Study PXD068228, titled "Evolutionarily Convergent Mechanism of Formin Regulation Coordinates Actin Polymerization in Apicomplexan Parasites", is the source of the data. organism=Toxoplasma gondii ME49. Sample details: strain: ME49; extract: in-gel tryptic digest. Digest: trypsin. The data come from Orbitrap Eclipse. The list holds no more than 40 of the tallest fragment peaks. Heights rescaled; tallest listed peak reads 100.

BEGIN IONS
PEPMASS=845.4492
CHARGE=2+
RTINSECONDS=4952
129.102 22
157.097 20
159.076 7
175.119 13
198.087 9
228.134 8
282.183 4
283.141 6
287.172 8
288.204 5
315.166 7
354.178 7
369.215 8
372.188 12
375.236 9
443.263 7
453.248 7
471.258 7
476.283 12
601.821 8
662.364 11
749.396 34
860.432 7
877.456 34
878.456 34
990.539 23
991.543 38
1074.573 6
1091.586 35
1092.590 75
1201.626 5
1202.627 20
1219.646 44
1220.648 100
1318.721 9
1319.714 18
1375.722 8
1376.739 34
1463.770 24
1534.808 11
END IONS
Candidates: {"GVASGVQTLQSWTSLR": "high"}
Elemental formula: C73H120N22O24
Share of listed intensity explained: 54%
Bonds covered: 14 of 15
From protein: Uncharacterized protein (TGME49_229640, S8F075)
Position in protein: 690-705
Organism: Toxoplasma gondii
Identified fragments: 129.10 -> a2, 157.10 -> b2, 159.08 -> int. AS, 175.12 -> y1, 228.13 -> b3, 287.17 -> a4, 288.20 -> y2, 315.17 -> b4, 354.18 -> b5-H2O, 372.19 -> b5, 375.24 -> y3, 443.26 -> a6, 453.25 -> b6-H2O, 471.26 -> b6, 476.28 -> y4, 662.36 -> y5, 749.40 -> y6, 860.43 -> y7-NH3, 877.46 -> y7, 878.46 -> y7 M+1, 990.54 -> y8, 1091.59 -> y9, 1201.63 -> y10-H2O, 1202.63 -> y10-NH3, 1219.65 -> y10, 1318.72 -> y11